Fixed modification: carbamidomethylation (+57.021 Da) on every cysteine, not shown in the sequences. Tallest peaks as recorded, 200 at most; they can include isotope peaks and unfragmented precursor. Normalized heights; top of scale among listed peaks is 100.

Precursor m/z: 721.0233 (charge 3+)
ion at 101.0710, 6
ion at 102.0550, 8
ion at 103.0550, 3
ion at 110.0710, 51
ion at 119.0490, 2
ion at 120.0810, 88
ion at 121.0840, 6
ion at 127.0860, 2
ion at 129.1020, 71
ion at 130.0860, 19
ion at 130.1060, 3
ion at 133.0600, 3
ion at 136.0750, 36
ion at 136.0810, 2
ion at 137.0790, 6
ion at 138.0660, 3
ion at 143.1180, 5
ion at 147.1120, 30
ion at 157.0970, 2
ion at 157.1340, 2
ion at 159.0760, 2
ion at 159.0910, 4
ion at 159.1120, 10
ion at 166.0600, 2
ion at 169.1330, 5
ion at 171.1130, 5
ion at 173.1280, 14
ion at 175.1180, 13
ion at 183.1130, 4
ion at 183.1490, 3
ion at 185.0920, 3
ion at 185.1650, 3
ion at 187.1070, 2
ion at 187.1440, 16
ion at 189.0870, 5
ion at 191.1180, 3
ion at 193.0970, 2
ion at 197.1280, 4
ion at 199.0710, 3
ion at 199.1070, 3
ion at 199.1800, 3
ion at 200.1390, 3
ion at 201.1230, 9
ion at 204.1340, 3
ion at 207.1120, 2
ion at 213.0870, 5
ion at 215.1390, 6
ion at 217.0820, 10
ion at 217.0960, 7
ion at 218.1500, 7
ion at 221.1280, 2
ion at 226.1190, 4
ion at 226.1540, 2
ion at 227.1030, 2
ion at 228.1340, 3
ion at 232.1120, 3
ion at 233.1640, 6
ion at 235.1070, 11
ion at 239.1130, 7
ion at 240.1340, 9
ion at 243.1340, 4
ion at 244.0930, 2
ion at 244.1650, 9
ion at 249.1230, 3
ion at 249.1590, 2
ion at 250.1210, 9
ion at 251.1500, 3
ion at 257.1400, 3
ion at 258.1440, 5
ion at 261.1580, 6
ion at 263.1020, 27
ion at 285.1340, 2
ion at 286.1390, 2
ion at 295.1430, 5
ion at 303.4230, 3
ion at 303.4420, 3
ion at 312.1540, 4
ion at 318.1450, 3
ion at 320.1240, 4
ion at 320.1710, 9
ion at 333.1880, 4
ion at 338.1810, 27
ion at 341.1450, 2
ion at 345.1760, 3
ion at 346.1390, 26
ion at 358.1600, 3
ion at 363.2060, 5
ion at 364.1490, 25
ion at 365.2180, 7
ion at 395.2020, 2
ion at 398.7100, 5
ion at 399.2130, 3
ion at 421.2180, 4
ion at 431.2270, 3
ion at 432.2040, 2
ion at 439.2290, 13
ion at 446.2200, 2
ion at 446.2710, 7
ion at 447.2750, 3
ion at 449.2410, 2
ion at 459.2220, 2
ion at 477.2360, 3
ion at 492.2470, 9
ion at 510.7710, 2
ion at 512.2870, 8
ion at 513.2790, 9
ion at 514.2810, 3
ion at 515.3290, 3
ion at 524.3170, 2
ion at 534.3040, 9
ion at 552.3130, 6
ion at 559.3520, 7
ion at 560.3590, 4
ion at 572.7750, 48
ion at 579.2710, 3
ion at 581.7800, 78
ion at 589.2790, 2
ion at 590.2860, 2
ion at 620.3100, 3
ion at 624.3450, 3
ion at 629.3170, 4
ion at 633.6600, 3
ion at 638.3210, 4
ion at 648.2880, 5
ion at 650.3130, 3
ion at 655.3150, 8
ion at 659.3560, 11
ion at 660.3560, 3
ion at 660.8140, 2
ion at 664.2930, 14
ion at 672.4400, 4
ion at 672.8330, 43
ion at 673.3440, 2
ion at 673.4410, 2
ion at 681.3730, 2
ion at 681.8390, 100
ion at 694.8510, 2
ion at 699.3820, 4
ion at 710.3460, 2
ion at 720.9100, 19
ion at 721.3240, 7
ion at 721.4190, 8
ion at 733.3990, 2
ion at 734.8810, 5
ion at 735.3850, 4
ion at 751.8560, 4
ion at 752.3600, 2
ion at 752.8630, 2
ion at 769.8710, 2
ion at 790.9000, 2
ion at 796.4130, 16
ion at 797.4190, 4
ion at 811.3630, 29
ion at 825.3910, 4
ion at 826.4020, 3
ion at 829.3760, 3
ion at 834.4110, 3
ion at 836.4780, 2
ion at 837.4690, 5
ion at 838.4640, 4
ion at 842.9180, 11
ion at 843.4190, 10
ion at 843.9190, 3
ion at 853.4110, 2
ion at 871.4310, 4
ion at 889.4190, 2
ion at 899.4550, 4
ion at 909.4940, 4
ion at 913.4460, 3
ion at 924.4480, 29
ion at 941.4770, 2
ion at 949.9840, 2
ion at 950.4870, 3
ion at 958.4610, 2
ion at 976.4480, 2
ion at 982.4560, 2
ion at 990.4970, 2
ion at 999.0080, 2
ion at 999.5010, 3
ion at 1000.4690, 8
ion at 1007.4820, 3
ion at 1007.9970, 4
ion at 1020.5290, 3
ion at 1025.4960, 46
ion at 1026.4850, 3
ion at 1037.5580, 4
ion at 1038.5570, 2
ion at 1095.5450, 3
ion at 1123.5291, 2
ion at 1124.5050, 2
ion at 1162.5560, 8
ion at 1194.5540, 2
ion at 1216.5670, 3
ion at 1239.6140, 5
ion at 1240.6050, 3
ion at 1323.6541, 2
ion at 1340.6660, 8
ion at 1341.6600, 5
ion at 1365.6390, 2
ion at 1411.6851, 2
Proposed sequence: FDTISEKTSDQIHFFFAK (confident)
Precursor error: -2.2 ppm; Explained intensity: 36%; Backbone bonds with an ion: 14 of 17; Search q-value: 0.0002; Measured neutral mass: 2160.048 Da
Marked peaks: 120.0810: immonium F; 129.1020: y_1-H2O+; 110.0710: immonium H; 147.1120: y_1+; 263.1020: b_2+; 346.1390: b_3-H2O+; 364.1490: b_3+; 130.0860: y_1-NH3+; 796.4130: y_6+; 235.1070: a_2+; 842.9180: y_14++; 659.3560: y_5+; 843.4190: y_14++ 13C; 201.1230: y_2-NH3+; 102.0550: immonium E; 1340.6660: y_11+; 512.2870: y_4+; 218.1500: y_2+; 365.2180: y_3+; 101.0710: immonium Q; 121.0840: immonium F 13C; 734.8810: y_12++; 1341.6600: y_11+ 13C; 398.7100: y_6++; 1239.6140: y_10+; 899.4550: y_15++; 797.4190: y_6+ 13C; 751.8560: b_13++; 1037.5580: y_8+; 909.4940: y_7+; 825.3910: b_14++; 183.1130: y_3++; 735.3850: y_12++ 13C; 200.1390: y_2-H2O+; 130.1060: y_1-H2O+ 13C; 477.2360: b_4+; 660.3560: y_5+ 13C; 345.1760: int. SEK; 633.6600: y_16+++; 1020.5290: y_8-NH3+; 620.3100: y_10++; 834.4110: y_14-NH3++; 399.2130: y_6++ 13C; 950.4870: y_16++ 13C; 579.2710: int. HFFF; 843.9190: y_14++ 13C2; 1124.5050: b_10+; 941.4770: y_16-NH3++; 459.2220: b_4-H2O+; 449.2410: a_4+; 510.7710: y_8-NH3++; 432.2040: int. HFF; 1323.6541: y_11-NH3+; 1038.5570: y_8+ 13C; 1365.6390: b_12+; 949.9840: y_16++; 790.9000: y_13-NH3++; 752.8630: b_13++ 13C2; 752.3600: b_13++ 13C

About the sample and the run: The study covers Homo sapiens and Mycobacterium tuberculosis H37Rv. Conditions of this sample: material: exhaled breath condensate; extract: total protein, trypsin digest. The proteins underwent trypsin digestion. MS instrument: Q Exactive HF-X.